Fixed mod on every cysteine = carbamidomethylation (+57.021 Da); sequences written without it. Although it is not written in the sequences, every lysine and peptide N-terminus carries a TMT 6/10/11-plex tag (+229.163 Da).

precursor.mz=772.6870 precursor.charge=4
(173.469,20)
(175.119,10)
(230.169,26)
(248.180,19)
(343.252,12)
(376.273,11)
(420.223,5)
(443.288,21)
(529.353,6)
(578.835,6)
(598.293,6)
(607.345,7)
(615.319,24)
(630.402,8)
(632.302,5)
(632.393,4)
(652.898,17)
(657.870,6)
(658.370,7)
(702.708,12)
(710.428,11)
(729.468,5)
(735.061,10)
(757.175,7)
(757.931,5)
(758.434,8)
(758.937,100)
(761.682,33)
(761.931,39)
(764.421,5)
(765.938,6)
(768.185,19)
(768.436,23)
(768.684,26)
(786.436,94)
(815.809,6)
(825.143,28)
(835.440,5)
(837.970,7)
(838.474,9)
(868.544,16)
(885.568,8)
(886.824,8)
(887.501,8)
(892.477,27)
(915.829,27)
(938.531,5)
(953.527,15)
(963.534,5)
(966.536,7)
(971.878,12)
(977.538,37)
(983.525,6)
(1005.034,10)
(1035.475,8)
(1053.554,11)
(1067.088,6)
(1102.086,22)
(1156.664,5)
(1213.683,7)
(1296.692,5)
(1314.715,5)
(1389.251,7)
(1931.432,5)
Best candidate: LSVTVRPPPQPN(deam)GTVTGPSKPGQTGR
ID confidence: very high, 99%
Mods: deamidation on N12; Monoisotopic mass: 3086.7242 Da; Precursor error: -1.7 ppm; Matched intensity: 73%; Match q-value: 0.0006; Protein match: Ubiquitin carboxyl-terminal hydrolase (CTHT_0056860, G0SCD8); Protein positions: 104-129; Observed mass: 3086.719 Da; Residues the ladder does not order: P9-Q10, P11-N12, P18-K20, P21-G25
Fragment annotation: 175.119 (y1), 615.319 (y6), 1156.664 (y9), 578.835 (y9++), 1213.683 (y10), 607.345 (y10++), 1314.715 (y11), 657.870 (y11++), 757.931 (y13++), 786.436 (y14++), 892.477 (y16++), 1005.034 (y18++), 1053.554 (y19++), 702.708 (y19+++), 1102.086 (y20++), 735.061 (y20+++), 886.824 (y24+++), 915.829 (y25+++), 343.252 (b1), 529.353 (b3), 630.402 (b4), 729.468 (b5), 885.568 (b6), 443.288 (b6++), 652.898 (b10++), 758.937 (b12++), 837.970 (b14++), 887.501 (b15++), 966.536 (b17++), 825.143 (b20+++), 971.878 (b25+++), 598.293 (y6-NH3), 835.440 (y15-NH3++), 868.544 (b6-NH3), 768.185 (prec-H2O++++), 768.436 (prec-NH3++++), 420.223 (internal-PPPQ), 632.302 (internal-PPPQPN(deam)), 230.169 (whole tag), 658.370 (y11++ 13C), 758.434 (y13++ 13C), 768.684 (prec-NH3++++ 13C), 838.474 (b14++ 13C)

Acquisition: Sample: Thermochaetoides thermophila. Recorded for this sample: strain: CGMCC 3.17990; material: mycelium; medium: CCM medium; time: 3 days growth; temperature: 30, 50 and 55 °C mixed in one TMT set; fraction: 16. The proteins were cleaved with trypsin. Fragmentation by HCD; spectra measured on Q Exactive Plus.